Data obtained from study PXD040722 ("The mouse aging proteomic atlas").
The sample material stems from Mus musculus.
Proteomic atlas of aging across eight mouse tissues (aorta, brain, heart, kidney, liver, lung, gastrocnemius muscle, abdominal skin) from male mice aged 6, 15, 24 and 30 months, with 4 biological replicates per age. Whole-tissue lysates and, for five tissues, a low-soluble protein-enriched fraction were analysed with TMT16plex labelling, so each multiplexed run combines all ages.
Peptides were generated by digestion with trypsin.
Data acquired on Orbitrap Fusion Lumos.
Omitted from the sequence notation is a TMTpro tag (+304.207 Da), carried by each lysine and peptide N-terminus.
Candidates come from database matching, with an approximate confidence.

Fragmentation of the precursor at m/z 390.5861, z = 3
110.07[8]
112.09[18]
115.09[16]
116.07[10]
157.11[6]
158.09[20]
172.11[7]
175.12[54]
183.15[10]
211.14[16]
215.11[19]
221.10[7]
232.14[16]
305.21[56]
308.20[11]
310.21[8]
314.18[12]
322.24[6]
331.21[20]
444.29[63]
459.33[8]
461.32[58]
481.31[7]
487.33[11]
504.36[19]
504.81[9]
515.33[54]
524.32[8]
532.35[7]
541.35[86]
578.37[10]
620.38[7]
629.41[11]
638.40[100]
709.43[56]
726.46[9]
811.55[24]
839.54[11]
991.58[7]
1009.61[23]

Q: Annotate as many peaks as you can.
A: immonium R-NH3 (112.09) | y1-H2O (157.11) | y1-NH3 (158.09) | y1 (175.12) | internal-PL-CO (183.15) | internal-PL (211.14) | y2-NH3 (215.11) | y2 (232.14) | cleaved tag (305.21) | internal-PPL (308.20) | internal-PLV (310.21) | y3-NH3 (314.18) | y3 (331.21) | y4 (444.29) | b1 (461.32) | a2 (504.36) | b2-NH3 (515.33) | y5-NH3 (524.32) | b2 (532.35) | y5 (541.35) | b3 (629.41) | y6 (638.40) | y7 (709.43) | b4 (726.46) | a5 (811.55) | b5 (839.54)

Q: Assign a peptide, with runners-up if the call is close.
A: RAPPLVGR
How sure: 0.99

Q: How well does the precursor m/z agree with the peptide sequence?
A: Theoretical m/z = 390.5861, thus error = 0.0 ppm.